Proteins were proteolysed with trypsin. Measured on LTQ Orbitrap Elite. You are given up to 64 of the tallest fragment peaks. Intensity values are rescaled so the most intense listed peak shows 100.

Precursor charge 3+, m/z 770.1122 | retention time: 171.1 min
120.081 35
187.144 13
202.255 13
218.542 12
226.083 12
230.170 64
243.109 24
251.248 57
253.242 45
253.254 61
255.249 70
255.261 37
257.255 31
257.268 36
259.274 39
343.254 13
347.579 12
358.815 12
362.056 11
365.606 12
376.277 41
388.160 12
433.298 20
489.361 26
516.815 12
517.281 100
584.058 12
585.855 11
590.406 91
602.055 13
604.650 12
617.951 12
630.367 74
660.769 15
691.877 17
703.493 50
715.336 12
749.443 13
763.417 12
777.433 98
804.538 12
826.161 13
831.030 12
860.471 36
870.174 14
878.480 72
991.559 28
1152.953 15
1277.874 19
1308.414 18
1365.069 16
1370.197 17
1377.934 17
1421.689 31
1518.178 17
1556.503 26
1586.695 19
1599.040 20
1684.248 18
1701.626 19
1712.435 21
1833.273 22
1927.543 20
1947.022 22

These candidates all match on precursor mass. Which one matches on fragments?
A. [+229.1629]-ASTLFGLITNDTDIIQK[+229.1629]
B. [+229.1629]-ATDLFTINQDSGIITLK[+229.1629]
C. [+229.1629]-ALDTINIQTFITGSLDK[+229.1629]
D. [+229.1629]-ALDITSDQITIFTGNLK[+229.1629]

Answer: B, [+229.1629]-ATDLFTINQDSGIITLK[+229.1629]. Series b and y, matched ions: 2 for A, 9 for B, 2 for C and 2 for D.

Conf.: 0.99
Peak assignments:
517.281 b3
777.433 b5
590.406 y3
630.367 b4
878.480 b6
230.170 tag ion
703.493 y4
376.277 y1
860.471 b6-H2O
120.081 immonium F
991.559 b7
489.361 y2
749.443 a5